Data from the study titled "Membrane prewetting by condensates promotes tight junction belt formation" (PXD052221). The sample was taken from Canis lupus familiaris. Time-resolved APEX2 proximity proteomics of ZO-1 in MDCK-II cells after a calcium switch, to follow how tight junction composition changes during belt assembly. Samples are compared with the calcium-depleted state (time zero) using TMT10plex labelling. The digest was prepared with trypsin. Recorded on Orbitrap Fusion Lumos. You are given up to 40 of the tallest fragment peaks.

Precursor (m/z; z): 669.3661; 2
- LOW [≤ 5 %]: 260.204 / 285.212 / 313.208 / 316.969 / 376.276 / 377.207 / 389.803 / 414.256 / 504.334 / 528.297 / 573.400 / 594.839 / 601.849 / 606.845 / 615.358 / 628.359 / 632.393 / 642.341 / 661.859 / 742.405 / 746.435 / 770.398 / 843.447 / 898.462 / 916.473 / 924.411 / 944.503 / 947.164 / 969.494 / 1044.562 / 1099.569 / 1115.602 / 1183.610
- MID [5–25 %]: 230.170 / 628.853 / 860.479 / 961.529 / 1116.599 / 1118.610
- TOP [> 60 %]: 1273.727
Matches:
- [+229.1629]-M[+15.9949]TNNQQK[+229.1629] (prob. 99%)
Chemical formula: C49[13C]8H98N14[15N]2O18S
Precursor error: +0.1 ppm
Matched intensity: 24%
Cleavages seen: 6 of 6
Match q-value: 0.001
Measured neutral mass: 1336.718 Da
Order not shown by the fragments: none
Annotated peaks: intact tag 230.17, y_1 376.28, b_1 377.21, b_2-CH4SO 414.26, y_2 504.33, b_3-CH4SO 528.30, y_3 632.39, b_4-CH4SO 642.34, y_4 746.44, b_5-CH4SO 770.40, y_5-NH3 843.45, y_5 860.48, b_6-CH4SO 898.46, y_6-NH3 944.50, y_6 961.53